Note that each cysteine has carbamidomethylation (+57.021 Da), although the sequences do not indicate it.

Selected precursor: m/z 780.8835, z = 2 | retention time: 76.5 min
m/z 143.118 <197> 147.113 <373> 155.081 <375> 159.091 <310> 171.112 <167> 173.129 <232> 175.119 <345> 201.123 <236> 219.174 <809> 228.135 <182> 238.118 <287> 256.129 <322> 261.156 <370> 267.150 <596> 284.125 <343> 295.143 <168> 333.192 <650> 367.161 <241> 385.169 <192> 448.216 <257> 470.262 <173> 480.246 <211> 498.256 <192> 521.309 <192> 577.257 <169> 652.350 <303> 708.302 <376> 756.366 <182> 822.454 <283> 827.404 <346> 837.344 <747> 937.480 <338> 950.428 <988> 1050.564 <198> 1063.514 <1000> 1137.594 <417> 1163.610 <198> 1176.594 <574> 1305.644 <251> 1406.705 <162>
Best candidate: GPTELLIEMEDWK
Match confidence: near certain
Calculated mass: 1559.7541 Da
Precursor mass error: -1.1 ppm
Matched intensity: 56%
Cleavages seen: 11 of 12
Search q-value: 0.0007
Organism: Homo sapiens
Observed mass: 1559.752 Da
Residues whose order the peaks leave open: G1-P2
Fragment matches:
147.113 y1
155.081 b2
159.091 immonium W
228.135 a3
238.118 b3-H2O
256.129 b3
333.192 y2
367.161 b4-H2O
385.169 b4
448.216 y3
470.262 a5
480.246 b5-H2O
498.256 b5
577.257 y4
708.302 y5
837.344 y6
950.428 y7
1063.514 y8
1176.594 y9
1305.644 y10

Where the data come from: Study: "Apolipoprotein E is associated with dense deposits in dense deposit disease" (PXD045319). Sample: Homo sapiens. Enzyme: trypsin.